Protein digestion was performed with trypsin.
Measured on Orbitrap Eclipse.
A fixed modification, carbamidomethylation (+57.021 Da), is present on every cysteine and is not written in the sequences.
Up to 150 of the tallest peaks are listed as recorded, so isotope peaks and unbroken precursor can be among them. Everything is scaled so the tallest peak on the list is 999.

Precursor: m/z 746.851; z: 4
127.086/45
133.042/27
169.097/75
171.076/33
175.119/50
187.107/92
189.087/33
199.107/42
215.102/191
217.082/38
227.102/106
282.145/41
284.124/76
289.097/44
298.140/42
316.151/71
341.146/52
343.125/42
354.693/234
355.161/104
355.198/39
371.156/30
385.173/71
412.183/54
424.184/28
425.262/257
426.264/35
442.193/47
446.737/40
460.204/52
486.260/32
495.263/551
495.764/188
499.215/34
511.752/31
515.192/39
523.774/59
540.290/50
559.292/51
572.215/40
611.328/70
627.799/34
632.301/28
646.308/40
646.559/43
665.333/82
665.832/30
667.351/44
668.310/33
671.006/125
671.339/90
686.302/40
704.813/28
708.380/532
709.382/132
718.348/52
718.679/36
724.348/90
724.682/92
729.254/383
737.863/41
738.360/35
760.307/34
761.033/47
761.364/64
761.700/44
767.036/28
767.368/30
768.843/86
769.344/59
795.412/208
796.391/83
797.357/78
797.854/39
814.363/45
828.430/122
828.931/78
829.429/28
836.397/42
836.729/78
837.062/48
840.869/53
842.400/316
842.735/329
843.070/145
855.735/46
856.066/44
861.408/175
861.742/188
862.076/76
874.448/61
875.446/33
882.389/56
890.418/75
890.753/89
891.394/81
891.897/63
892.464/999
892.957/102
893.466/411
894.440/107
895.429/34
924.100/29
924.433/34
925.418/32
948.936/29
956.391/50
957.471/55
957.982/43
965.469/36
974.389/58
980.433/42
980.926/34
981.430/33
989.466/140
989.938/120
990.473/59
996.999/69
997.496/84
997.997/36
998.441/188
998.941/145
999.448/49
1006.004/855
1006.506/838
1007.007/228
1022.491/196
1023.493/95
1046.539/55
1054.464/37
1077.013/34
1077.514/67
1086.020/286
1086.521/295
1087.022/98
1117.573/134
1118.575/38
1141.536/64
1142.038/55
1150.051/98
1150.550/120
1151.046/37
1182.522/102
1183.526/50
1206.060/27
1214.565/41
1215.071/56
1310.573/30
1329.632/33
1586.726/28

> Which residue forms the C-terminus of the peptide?
The residue is arginine (R).

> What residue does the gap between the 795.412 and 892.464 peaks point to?
The gap amounts to 97.052; the matching residue is proline (P) at residue mass 97.053.

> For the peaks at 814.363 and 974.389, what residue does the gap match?
The two peaks differ by 160.026; this matches cysteine (C) with carbamidomethylation, residue mass 160.031.

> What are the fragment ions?
175.119: y1, 425.262: y3, 540.290: y4, 611.328: y5, 708.380: y6, 354.693: y6++, 795.412: y7, 892.464: y8, 446.737: y8++, 495.263: y9++, 1046.539: y10, 523.774: y10++, 1117.573: y11, 559.292: y11++, 665.333: y13++, 828.430: y16++, 957.471: y18++, 1006.004: y19++, 671.006: y19+++, 1086.020: y20++, 724.348: y20+++, 1150.051: y21++, 767.036: y21+++, 1214.565: y22++, 842.400: y23+++, 861.408: y24+++, 890.418: y25+++, 924.100: y26+++, 215.102: b2, 316.151: b3, 460.204: b5, 686.302: b7, 814.363: b8, 974.389: b9, 998.441: b19++, 874.448: y8-H2O, 486.260: y9-H2O++, 996.999: y19-H2O++, 1077.013: y20-H2O++, 1077.514: y20-NH3++, 1141.536: y21-NH3++, 1206.060: y22-NH3++, 298.140: b3-H2O, 385.173: b4-H2O, 442.193: b5-H2O, 187.107: a2, 169.097: int PA, 171.076: int TS-H2O, 189.087: int TS, 199.107: int PE-CO, 217.082: int DT, 227.102: int PE, 282.145: int PPS, 284.124: int GPE, 289.097: int QC, 341.146: int PDAG, 355.161: int PEQ, 371.156: int SGPE, 412.183: int GPEQ, 515.192: int PEQC, 133.042: Imm-C(cam), 355.198: y6++ iso1, 426.264: y3 iso1, 495.764: y9++ iso1, 665.832: y13++ iso1, 671.339: y19+++ iso1, 709.382: y6 iso1, 724.682: y20+++ iso1, 767.368: y21+++ iso1, 828.931: y16++ iso1, 829.429: y16++ iso2, 842.735: y23+++ iso1, 843.070: y23+++ iso2, 861.742: y24+++ iso1, 862.076: y24+++ iso2, 875.446: y8-H2O iso1, 890.753: y25+++ iso1, 893.466: y8 iso1, 924.433: y26+++ iso1, 997.496: y19-H2O++ iso1, 997.997: y19-H2O++ iso2, 998.941: b19++ iso1, 999.448: b19++ iso2, 1006.506: y19++ iso1, 1007.007: y19++ iso2, 1086.521: y20++ iso1, 1087.022: y20++ iso2, 1118.575: y11 iso1, 1142.038: y21-NH3++ iso1, 1150.550: y21++ iso1, 1151.046: y21++ iso2, 1215.071: y22++ iso1

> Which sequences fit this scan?
VDTSGPEQCPEEGRLPDAGPPSPADHLR
Confidence: very high

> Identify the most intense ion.
It is y8 at m/z 892.464: the last 8 residues (PSPADHLR), charge 1+.

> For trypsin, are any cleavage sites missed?
1 skipped, after R14.

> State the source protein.
L-ascorbate peroxidase (KIW84_052616, A0A9D4WQH1, Pisum sativum), residues 215 to 242 (not unique: other genes encoding it, 1).

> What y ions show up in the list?
y1, y3, y4, y5, y6, y7, y8, y9, y10, y11, y13, y16, y18, y19, y20, y21, y22, y23, y24, y25 and y26.